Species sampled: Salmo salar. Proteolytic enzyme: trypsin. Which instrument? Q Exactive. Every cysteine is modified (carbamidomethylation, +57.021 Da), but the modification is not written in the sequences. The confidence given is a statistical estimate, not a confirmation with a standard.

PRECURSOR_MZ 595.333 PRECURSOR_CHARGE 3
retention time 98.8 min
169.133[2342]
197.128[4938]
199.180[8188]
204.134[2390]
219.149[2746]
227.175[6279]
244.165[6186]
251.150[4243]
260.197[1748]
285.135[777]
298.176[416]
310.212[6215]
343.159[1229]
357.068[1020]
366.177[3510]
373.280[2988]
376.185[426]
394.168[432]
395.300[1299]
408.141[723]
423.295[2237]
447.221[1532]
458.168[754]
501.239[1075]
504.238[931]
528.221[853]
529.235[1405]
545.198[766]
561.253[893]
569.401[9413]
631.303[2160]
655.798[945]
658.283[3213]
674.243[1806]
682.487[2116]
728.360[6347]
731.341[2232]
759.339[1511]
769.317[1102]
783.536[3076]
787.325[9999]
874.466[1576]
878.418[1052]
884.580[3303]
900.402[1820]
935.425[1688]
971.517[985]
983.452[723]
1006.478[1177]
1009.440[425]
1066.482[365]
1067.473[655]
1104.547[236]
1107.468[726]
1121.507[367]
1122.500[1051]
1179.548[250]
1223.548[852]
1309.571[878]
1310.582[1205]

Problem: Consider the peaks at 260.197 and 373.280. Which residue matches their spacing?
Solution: The observed gap, 113.083, agrees with the residue mass of leucine or isoleucine (L/I), 113.084.

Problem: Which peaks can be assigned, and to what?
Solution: y2 +LK 260.197, y3 +L 373.280, y5 +PV 569.401, y6 +L 682.487, y7 +T 783.536, y8 +T 884.580, b2 +LH 251.150, b3 +D 366.177, b4 +Y 529.235, b5 +E 658.283, b6 +E 787.325, b6++ 394.168, b7 +I 900.402, b6-H2O 769.317, b8-H2O 983.452, internal LPV 310.212, internal DYE 408.141, internal LPVL 423.295, internal HDYE 545.198

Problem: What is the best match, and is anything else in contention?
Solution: LHDYEEITTLPVLLK
Confidence: 0.99